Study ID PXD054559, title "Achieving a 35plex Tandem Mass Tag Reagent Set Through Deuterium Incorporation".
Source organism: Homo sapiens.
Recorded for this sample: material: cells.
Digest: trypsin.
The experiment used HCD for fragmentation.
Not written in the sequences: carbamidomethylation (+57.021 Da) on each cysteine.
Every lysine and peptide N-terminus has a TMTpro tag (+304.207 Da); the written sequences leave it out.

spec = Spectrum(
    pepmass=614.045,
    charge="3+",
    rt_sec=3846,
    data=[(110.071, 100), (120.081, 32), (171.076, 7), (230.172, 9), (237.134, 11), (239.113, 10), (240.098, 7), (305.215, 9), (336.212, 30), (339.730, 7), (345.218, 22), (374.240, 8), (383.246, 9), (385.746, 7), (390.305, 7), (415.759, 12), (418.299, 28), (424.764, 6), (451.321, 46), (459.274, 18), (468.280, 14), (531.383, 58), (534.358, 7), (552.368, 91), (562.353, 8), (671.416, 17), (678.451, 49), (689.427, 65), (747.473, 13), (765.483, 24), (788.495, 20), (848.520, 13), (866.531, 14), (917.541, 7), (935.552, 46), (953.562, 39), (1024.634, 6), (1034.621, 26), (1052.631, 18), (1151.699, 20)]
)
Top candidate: LLFSTSVVHTK (0.99)
Elemental formula: C73[13C]14H144N16[15N]4O22
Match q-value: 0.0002
Protein's organism: Homo sapiens
Observed mass: 1839.113 Da
Order not fixed by the main ion series: none
Assignments:
110.071 imm H
552.368 y2
689.427 y3
531.383 b2
678.451 b3
451.321 y1
935.552 b6-H2O
953.562 b6
120.081 imm F
336.212 y3-H2O²⁺
418.299 b1
1034.621 b7-H2O
765.483 b4
345.218 y3²⁺
788.495 y4
1151.699 b8
1052.631 b7
671.416 y3-H2O
866.531 b5
848.520 b5-H2O
747.473 b4-H2O
237.134 internal VH
239.113 internal HT
305.215 tag ion
534.358 y2-H2O
390.305 a1
385.746 y4-H2O²⁺
1024.634 a7